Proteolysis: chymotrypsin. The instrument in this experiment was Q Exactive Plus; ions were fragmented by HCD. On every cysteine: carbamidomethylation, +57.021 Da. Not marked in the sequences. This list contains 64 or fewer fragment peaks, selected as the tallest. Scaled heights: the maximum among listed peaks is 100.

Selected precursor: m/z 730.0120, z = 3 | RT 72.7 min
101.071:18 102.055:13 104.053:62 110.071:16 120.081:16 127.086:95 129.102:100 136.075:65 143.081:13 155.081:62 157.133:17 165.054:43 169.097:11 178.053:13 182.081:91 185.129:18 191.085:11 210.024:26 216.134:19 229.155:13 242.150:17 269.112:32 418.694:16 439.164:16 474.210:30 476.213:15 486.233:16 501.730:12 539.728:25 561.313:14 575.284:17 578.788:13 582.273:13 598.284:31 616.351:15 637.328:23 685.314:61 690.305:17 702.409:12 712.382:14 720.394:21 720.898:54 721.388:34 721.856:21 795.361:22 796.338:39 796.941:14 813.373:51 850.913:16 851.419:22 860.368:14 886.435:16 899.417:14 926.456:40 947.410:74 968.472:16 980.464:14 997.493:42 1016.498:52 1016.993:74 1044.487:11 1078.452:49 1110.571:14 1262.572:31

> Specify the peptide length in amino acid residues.
Residues: 19.

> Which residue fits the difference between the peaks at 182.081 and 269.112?
A gap of 87.031 fits serine (S), residue mass 87.032.

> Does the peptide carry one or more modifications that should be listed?
No reportable modification.

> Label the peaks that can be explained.
- 182.08: y1
- 947.41: b8
- 136.08: Y immonium
- 104.05: M immonium
- 685.31: y6
- 813.37: y7
- 1078.45: b9
- 997.49: y9
- 926.46: y8
- 796.34: y7-NH3
- 269.11: y2
- 1262.57: b11
- 598.28: y5
- 474.21: b8++
- 539.73: b9++
- 851.42: b15-NH3++
- 795.36: y7-H2O
- 216.13: int. SK
- 101.07: Q immonium
- 185.13: int. LA
- 575.28: b5
- 690.31: b6
- 157.13: int. LA-CO
- 242.15: int. IQ
- 850.91: b15-H2O++
- 476.21: b4
- 980.46: y9-NH3
- 1110.57: y10
- 102.06: E immonium
- 191.09: a2

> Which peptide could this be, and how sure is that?
SMKEVDEQMLAIQSKNSSY
Chance of being right: 99%
Runners-up: none in contention

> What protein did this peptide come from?
Tubulin beta-3 chain (TUBB3, Q13509), residues 322 to 340 (not unique: other genes encoding it, 1).

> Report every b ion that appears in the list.
b4, b5, b6, b8, b9 and b11.

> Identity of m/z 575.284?
m/z 575.284, ion b5, the first 5 residues (SMKEV), charge 1+.